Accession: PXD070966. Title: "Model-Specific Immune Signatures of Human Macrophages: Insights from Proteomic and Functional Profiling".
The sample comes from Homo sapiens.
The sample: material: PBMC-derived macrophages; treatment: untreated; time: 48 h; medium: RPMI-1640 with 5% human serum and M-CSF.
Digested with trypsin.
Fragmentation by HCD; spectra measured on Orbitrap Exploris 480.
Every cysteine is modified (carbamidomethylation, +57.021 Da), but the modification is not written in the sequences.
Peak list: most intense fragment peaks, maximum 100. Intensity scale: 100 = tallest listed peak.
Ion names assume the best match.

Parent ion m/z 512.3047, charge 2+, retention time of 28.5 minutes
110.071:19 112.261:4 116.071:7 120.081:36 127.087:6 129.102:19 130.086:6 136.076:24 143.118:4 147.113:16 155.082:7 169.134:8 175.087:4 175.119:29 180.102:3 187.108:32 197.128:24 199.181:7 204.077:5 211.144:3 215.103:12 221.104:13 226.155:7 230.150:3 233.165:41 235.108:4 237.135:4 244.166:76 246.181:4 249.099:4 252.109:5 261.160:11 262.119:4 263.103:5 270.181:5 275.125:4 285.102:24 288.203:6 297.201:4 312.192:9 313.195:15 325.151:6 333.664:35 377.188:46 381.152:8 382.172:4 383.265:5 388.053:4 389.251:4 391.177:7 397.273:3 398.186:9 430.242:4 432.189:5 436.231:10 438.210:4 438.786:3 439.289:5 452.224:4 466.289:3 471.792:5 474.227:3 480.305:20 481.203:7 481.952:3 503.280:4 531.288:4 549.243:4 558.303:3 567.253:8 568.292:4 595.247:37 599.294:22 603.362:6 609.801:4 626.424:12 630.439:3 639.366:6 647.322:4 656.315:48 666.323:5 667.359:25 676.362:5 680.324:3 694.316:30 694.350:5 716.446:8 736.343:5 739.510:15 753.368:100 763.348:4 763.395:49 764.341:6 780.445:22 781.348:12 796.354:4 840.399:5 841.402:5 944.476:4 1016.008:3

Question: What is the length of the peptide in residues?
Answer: Residues: 9.

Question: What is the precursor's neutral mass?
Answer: 1022.595 Da; that is (m/z − 1.00728) times 2.

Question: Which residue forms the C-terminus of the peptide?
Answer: Residue: lysine (K).

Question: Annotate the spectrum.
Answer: 147.113 y1+ +K | 244.166 y2+ +P | 626.424 y6+ | 739.510 y7+ +L | 438.786 y8++ +H | 285.102 b2+ +M(ox)H | 398.186 b3+ +L | 568.292 b5+ +GL | 667.359 b6+ +V | 780.445 b7+ +I | 129.102 y1-H2O+ | 130.086 y1-NH3+ | 226.155 y2-H2O+ | 439.289 y4-NH3+ | 221.104 b2-CH4SO+ | 603.362 b6-CH4SO+ | 716.446 b7-CH4SO+ | 639.366 a6+ | 480.305 p-CH4SO++ | 110.071 H immonium

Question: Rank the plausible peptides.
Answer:
#1 M(ox)HLGLVIPK [confident]

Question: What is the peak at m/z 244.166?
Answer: m/z 244.166 = y2+; the last 2 residues (PK), charge 1+.

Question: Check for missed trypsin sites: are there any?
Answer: None.

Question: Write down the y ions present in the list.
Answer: y1, y2, y6, y7 and y8.